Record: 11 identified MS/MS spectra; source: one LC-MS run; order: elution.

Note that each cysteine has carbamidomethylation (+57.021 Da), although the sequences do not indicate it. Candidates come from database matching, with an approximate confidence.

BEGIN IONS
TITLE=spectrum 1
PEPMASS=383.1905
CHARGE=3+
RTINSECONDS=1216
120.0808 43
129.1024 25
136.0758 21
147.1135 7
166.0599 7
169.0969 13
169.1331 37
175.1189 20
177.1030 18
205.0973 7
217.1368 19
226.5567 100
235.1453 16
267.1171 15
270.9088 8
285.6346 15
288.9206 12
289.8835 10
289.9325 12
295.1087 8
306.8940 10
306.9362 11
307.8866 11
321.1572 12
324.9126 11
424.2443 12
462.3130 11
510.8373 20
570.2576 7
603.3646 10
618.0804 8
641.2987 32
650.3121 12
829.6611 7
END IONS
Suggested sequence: LMYVAHEER
Assignment confidence: 0.90
Monoisotopic mass: 1146.5492 Da
Bonds covered: 3 of 8
Annotation: 641.2987 y5, 136.0758 imm. Y, 175.1189 y1, 217.1368 a2, 285.6346 y4^2+, 321.1572 y5^2+, 570.2576 y4

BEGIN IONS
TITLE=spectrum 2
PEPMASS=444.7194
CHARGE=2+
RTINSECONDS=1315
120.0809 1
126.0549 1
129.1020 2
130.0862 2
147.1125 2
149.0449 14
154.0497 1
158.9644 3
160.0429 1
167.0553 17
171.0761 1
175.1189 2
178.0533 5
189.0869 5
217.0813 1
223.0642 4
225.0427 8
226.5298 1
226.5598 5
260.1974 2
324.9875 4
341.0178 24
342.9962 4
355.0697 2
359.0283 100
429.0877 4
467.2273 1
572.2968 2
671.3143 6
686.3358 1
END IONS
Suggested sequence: TTNPWNR
Assignment confidence: 0.90
Monoisotopic mass: 887.4250 Da
Bonds covered: 3 of 6
Annotation: 572.2968 y4, 175.1189 y1, 686.3358 y5

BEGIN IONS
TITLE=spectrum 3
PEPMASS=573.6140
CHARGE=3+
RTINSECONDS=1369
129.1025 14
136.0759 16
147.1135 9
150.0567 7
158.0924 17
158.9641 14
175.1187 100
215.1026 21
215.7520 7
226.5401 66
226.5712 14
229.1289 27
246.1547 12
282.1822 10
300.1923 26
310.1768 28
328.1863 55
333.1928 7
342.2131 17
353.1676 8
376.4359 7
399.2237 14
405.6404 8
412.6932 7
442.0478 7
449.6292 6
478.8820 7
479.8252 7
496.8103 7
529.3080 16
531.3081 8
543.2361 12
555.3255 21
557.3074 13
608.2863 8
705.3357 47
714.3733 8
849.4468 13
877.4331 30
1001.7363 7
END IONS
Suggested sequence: DRVETLYHPTCTAR
Assignment confidence: 0.90
Monoisotopic mass: 1717.8206 Da
Bonds covered: 6 of 13
Annotation: 175.1187 y1, 705.3357 y6, 877.4331 b7, 229.1289 y2-NH3, 158.0924 y1-NH3, 136.0759 imm. Y, 849.4468 a7, 246.1547 y2, 714.3733 b6, 608.2863 y5, 353.1676 y6^2+, 412.6932 y7-H2O^2+

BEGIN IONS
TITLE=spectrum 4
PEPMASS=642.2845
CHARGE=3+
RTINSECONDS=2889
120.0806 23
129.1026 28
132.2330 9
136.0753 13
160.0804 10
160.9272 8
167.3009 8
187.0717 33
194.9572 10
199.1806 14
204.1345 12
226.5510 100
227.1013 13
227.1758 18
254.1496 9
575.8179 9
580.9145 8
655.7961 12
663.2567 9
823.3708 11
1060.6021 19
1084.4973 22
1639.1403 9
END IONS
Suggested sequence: EGLGEEPEFNSMTYHGK
Assignment confidence: 0.90
Monoisotopic mass: 1923.8309 Da
Bonds covered: 5 of 16
Annotation: 187.0717 b2, 129.1026 y1-H2O, 120.0806 imm. F, 1084.4973 y9, 136.0753 imm. Y, 655.7961 y11^2+, 204.1345 y2, 823.3708 y7

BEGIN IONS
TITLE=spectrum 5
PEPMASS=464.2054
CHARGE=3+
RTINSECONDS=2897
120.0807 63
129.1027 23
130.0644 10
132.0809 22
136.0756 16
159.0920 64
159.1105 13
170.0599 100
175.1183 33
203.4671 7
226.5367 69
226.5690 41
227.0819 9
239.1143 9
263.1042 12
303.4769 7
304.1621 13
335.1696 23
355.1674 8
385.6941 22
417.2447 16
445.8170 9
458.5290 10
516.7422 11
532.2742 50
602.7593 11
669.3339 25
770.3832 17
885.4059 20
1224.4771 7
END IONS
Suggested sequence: WGDFDTHDIER
Assignment confidence: 0.99
Monoisotopic mass: 1389.5949 Da
Bonds covered: 9 of 10
Annotation: 159.0920 imm. W, 120.0807 imm. F, 532.2742 y4, 175.1183 y1, 669.3339 y5, 335.1696 y5^2+, 385.6941 y6^2+, 885.4059 y7, 770.3832 y6, 417.2447 y3, 304.1621 y2, 263.1042 int DF, 516.7422 y8^2+, 602.7593 y10^2+, 458.5290 precursor-NH3^3+, 239.1143 int TH

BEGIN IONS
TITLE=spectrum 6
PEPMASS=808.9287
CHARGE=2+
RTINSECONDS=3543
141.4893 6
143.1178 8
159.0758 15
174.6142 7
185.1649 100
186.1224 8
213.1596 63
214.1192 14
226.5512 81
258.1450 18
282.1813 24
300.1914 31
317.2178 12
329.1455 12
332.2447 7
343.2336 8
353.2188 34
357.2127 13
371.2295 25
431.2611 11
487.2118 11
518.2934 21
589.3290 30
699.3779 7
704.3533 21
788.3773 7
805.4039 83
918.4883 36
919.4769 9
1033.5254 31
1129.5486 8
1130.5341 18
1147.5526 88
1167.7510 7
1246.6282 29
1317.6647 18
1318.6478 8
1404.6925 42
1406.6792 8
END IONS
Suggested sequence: VISAVNDITDASNGLK
Assignment confidence: 0.99
Monoisotopic mass: 1615.8417 Da
Bonds covered: 11 of 15
Annotation: 185.1649 a2, 1147.5526 y11, 805.4039 y8, 213.1596 b2, 1404.6925 y14, 918.4883 y9, 353.2188 b4-H2O, 300.1914 b3, 589.3290 y6, 1246.6282 y12, 371.2295 b4, 282.1813 b3-H2O, 518.2934 y5, 704.3533 y7, 258.1450 int SAV, 1317.6647 y13, 1130.5341 y11-NH3, 159.0758 int SA, 214.1192 int VN, 329.1455 int VND, 317.2178 y3, 431.2611 y4, 186.1224 int VN-CO, 343.2336 a4, 1129.5486 y11-H2O, 788.3773 y8-NH3

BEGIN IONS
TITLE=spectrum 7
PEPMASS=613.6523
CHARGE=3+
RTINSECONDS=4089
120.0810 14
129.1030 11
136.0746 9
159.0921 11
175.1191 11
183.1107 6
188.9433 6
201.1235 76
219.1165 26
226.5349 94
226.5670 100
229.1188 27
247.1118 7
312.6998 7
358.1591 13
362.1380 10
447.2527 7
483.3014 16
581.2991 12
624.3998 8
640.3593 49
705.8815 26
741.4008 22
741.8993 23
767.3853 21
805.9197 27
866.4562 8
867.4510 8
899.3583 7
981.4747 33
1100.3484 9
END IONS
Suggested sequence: DLEAMGAADLVEPVRPR
Assignment confidence: 0.90
Monoisotopic mass: 1837.9356 Da
Bonds covered: 7 of 16
Annotation: 201.1235 a2, 640.3593 y12^2+, 229.1188 b2, 805.9197 y15^2+, 705.8815 y13^2+, 741.8993 y14^2+ iso1, 741.4008 y14^2+, 483.3014 y8^2+, 358.1591 b3, 175.1191 y1, 624.3998 y5, 312.6998 y5^2+
Probably co-isolated: M[Oxidation]VDVWTSFAR, 2+, precursor 614.29. Ions: 247.1118 b2, 362.1380 b3, 767.3853 y6, 866.4562 y7, 981.4747 y8

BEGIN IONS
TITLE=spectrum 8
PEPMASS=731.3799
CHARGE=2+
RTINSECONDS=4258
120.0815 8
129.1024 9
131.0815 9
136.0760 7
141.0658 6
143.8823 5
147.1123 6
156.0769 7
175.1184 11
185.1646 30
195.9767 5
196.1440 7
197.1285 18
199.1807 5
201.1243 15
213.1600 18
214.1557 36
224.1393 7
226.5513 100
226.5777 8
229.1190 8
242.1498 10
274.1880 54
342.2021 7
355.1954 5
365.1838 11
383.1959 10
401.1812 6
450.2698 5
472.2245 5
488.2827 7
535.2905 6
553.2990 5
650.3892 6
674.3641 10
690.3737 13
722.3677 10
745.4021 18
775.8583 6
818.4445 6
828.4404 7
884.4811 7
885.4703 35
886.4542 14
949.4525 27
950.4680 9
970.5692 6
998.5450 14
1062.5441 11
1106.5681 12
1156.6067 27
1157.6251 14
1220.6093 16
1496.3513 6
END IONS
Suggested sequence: QLGTLGM[Oxidation]AWVDVR
Assignment confidence: 0.99
Monoisotopic mass: 1460.7446 Da
Bonds covered: 8 of 12
Annotation: 274.1880 y2, 214.1557 a2, 1156.6067 y11-CH4SO, 949.4525 y8, 745.4021 y6, 1220.6093 y11, 998.5450 y9-CH4SO, 175.1184 y1, 1062.5441 y9, 242.1498 b2, 674.3641 y5, 722.3677 precursor-H2O^2+, 383.1959 b4-NH3, 828.4404 y7-CH4SO, 224.1393 b2-H2O, 488.2827 y4, 401.1812 int WVD, 553.2990 b6-NH3

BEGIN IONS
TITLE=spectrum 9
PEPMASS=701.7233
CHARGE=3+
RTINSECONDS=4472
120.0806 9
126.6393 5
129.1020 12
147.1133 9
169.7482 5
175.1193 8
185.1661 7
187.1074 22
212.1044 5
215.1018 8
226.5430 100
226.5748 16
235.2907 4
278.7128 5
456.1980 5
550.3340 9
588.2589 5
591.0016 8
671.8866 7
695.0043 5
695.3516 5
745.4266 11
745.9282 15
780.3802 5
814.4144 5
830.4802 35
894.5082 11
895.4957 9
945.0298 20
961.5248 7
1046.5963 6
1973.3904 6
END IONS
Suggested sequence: DVTQGIFKDISRNELVIR
Assignment confidence: 0.90
Monoisotopic mass: 2102.1484 Da
Bonds covered: 7 of 17
Annotation: 830.4802 y14^2+, 187.1074 a2, 945.0298 y16^2+, 745.9282 y12^2+ iso1, 745.4266 y12^2+, 894.5082 y15^2+, 120.0806 imm. F, 550.3340 y9^2+, 215.1018 b2, 175.1193 y1, 671.8866 y11^2+

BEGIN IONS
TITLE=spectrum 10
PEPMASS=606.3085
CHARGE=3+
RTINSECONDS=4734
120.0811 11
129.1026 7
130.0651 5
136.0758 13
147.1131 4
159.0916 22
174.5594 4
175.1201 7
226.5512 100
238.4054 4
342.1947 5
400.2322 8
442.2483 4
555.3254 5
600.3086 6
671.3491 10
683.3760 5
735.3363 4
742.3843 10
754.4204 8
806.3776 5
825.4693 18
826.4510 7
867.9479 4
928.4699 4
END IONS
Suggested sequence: RADVLQAAWAAAEAAM[Oxidation]R
Assignment confidence: 0.99
Monoisotopic mass: 1815.9050 Da
Bonds covered: 8 of 16
Annotation: 159.0916 imm. W, 825.4693 b8, 671.3491 y7-CH4SO, 742.3843 y8-CH4SO, 754.4204 b7, 400.2322 y4-CH4SO, 175.1201 y1, 600.3086 precursor-H2O^3+, 806.3776 y8, 683.3760 b6, 342.1947 b6^2+, 555.3254 b5, 735.3363 y7, 442.2483 b4

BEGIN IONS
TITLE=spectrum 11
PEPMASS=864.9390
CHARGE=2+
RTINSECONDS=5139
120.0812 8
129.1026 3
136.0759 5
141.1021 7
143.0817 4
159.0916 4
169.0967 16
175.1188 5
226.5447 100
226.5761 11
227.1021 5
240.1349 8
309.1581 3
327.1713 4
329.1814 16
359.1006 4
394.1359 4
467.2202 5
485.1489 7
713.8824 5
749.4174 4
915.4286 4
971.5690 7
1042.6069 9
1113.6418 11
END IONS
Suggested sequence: [Gln->pyro-Glu]-QCSSGLAATNNIAGLIR
Assignment confidence: 0.90
Monoisotopic mass: 1727.8625 Da
Bonds covered: 5 of 16
Annotation: 1113.6418 y11, 1042.6069 y10, 485.1489 b5-H2O, 971.5690 y9, 175.1188 y1, 359.1006 b3

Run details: The origin of the sample is Fomitopsis pinicola. The proteins underwent trypsin digestion. Instrument | Orbitrap Exploris 480.